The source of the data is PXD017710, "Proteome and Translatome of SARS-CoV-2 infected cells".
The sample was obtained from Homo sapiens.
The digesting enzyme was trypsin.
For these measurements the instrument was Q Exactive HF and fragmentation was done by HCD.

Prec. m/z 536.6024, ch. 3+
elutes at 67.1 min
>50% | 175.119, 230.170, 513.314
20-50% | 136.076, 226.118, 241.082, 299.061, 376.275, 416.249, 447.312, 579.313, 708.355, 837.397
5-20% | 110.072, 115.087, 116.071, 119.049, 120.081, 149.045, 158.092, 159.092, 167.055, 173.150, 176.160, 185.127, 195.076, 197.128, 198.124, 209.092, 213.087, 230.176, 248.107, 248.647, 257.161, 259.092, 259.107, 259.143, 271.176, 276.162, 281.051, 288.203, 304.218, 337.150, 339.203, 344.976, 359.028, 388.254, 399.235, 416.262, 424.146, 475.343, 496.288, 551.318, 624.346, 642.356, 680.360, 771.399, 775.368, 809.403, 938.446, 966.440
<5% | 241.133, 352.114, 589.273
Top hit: [TMT6plex]-WYEEEEPQLR [0.99]
PTMs: a TMT 6/10/11-plex tag on the N-terminus
Molecular formula: C70[13C]4H107N16[15N]O23
Matched intensity: 67%
Stretches of unproven order: none
Assignments: 175.119 [y(1)] | 288.203 [y(2)] | 416.262 [y(3)] | 513.314 [y(4)] | 257.161 [y(4)++] | 642.356 [y(5)] | 771.399 [y(6)] | 416.249 [b(1)] | 579.313 [b(2)] | 708.355 [b(3)] | 837.397 [b(4)] | 966.440 [b(5)] | 158.092 [y(1)-NH3] | 271.176 [y(2)-NH3] | 399.235 [y(3)-NH3] | 496.288 [y(4)-NH3] | 248.647 [y(4)-NH3++] | 624.346 [y(5)-H2O] | 388.254 [a(1)] | 551.318 [a(2)] | 680.360 [a(3)] | 809.403 [a(4)] | 938.446 [a(5)] | 198.124 [internal PQ-CO] | 226.118 [internal PQ] | 241.082 [internal EE-H2O] | 259.092 [internal EE] | 339.203 [internal PQL] | 136.076 [immonium Y] | 159.092 [immonium W] | 230.170 [cleaved tag]